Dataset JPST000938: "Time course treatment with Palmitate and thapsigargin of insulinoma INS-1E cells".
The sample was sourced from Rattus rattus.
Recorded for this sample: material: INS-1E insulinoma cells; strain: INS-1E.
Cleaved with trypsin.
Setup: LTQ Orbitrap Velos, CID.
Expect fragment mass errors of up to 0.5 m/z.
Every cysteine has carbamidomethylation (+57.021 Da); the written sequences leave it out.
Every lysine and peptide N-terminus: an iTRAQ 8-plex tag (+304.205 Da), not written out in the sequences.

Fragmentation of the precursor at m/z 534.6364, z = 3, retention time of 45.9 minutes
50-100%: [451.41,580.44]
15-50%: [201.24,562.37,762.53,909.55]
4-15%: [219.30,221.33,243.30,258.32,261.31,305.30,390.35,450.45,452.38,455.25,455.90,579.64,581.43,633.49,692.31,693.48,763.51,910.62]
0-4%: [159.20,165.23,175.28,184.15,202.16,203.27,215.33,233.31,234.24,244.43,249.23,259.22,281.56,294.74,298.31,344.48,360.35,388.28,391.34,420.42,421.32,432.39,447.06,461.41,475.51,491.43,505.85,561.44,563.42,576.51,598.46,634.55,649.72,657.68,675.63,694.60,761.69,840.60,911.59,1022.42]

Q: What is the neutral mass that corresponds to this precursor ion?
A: M = (m/z − 1.00728) × 3 = 1600.887 Da.

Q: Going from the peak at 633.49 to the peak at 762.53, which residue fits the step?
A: The gap equals 129.04 and corresponds to glutamate (E), which has a residue mass of 129.04.

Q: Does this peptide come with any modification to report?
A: Modifications to report: none.

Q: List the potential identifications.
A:
1) DAAAEFLEK	confident

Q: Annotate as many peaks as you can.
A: b1 = 420.42 | y1 = 451.41 | y1 iso1 = 452.38 | b6++ = 455.25 | b2 = 491.43 | b3 = 562.37 | b8++ = 576.51 | y2 = 580.44 | y2 iso1 = 581.43 | b4 = 633.49 | b4 iso1 = 634.55 | y3 = 693.48 | y3 iso1 = 694.60 | b5 = 762.53 | b5 iso1 = 763.51 | y4 = 840.60 | b6 = 909.55 | b6 iso1 = 910.62

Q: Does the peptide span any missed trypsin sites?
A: Missed sites: 0.

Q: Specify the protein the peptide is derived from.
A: Kelch-like protein 25 (Klhl25, Q4KLM4, Rattus norvegicus), residues 134 to 142.